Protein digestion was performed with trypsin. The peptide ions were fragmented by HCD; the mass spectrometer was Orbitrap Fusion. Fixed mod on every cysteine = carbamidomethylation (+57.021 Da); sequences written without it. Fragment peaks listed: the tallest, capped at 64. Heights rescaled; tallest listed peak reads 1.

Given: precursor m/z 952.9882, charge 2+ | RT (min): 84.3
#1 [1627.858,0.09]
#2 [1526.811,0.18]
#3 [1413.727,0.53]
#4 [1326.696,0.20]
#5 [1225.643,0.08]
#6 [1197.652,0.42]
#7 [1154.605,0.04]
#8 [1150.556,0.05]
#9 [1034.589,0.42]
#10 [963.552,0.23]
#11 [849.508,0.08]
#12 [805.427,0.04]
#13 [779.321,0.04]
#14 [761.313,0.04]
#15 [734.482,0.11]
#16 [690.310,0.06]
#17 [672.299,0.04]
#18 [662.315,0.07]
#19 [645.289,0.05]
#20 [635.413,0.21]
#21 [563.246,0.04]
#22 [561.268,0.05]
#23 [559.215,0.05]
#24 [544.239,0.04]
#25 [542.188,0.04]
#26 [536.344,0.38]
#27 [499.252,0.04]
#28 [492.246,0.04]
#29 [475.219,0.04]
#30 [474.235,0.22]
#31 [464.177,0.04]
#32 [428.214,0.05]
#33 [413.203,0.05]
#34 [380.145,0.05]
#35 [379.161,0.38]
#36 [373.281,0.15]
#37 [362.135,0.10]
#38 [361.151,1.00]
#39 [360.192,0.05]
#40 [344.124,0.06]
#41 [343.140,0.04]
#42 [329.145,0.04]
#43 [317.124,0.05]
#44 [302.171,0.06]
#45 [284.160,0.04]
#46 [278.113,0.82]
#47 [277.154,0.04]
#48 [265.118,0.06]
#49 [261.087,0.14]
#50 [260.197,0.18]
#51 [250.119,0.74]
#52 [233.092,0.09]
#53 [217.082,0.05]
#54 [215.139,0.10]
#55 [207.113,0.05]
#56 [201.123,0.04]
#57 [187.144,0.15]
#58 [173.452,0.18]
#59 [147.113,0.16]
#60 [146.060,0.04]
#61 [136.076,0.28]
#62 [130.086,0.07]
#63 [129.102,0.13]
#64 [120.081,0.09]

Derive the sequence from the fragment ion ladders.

Precursor at m/z 952.9882 and 2+, hence neutral mass 1903.962 Da.

We read the y series from the C-terminus, starting from water plus a proton (19.018):
y1 147.113: +128.095 = K
y2 260.197: +113.084 = L/I
y3 373.281: +113.084 = L/I
y4 536.344: +163.063 = Y
y5 635.413: +99.069 = V
y6 734.482: +99.069 = V
y7 849.508: +115.026 = D
y8 963.552: +114.044 = N
y9 1034.589: +71.037 = A
y10 1197.652: +163.063 = Y
y11 1326.696: +129.044 = E
y12 1413.727: +87.031 = S
y13 1526.811: +113.084 = L/I
y14 1627.858: +101.047 = T
Remaining mass between the last y ion and MH+: 277.11 = a gap, perhaps N + Y

b-ion ladder, read starting at the N-terminus, from a single proton (1.007):
b2 278.113: +277.106 = a gap, perhaps N + Y
b3 379.161: +101.048 = T
b4 492.246: +113.085 = L/I

The steps fix {277.106}TLSEYANDVVYLLK, where a mass stands for residues that they leave open. L = Leu or Ile.

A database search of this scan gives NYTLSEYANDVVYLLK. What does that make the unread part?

NY accounts for the 277.106 gap (calc. 277.106).
The whole peptide comes to 1903.957 Da, against 1903.962 measured.

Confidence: 0.99
Peak assignments: {"y1-H2O": 129.102, "y1-NH3": 130.086, "Y immonium": 136.076, "y1": 147.113, "TL-CO internal": 187.144, "LS internal": 201.123, "TL internal": 215.139, "SE internal": 217.082, "a2": 250.119, "y2": 260.197, "b2-NH3": 261.087, "YT internal": 265.118, "YL internal": 277.154, "b2": 278.113, "TLS-H2O internal": 284.160, "TLS internal": 302.171, "NDV internal": 329.145, "b3-H2O": 361.151, "b3-NH3": 362.135, "y3": 373.281, "b3": 379.161, "SEY internal": 380.145, "NDVV internal": 428.214, "YAND internal": 464.177, "b4-H2O": 474.235, "b4-NH3": 475.219, "b4": 492.246, "y4": 536.344, "b5-H2O": 561.268, "y5": 635.413, "b6-H2O": 690.310, "y6": 734.482, "y14-H2O^2+": 805.427, "y7": 849.508, "y8": 963.552, "y9": 1034.589, "y10": 1197.652, "y11": 1326.696, "y12": 1413.727, "y13": 1526.811, "y14": 1627.858}